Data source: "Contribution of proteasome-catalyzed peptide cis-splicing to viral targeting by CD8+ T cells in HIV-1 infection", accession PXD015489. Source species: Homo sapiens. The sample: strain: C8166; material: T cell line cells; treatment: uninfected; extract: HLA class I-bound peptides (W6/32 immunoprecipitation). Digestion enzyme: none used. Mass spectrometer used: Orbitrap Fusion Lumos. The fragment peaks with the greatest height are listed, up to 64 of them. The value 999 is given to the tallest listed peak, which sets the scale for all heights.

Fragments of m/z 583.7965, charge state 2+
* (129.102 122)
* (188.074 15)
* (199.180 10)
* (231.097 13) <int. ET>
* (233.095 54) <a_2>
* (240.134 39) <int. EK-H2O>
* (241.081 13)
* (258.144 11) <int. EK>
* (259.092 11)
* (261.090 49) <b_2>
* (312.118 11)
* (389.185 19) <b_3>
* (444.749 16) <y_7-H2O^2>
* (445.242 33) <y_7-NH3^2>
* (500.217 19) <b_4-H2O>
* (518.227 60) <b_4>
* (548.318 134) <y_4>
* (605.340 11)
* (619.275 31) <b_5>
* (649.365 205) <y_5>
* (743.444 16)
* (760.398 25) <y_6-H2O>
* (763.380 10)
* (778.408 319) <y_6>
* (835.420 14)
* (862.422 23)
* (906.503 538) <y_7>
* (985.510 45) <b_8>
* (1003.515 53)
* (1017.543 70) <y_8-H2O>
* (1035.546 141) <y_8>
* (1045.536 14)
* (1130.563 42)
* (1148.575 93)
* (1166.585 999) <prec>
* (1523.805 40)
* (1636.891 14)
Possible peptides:
#1 MEKETPLRY	very high, 99%
Modifications: none
Bond coverage: 6 of 8
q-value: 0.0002
Protein match: Protein C-mannosyl-transferase DPY19L1 (DPY19L1, Q2PZI1)
Protein positions: 398-406
Species: Homo sapiens
Residues the ladder does not order: P6-R8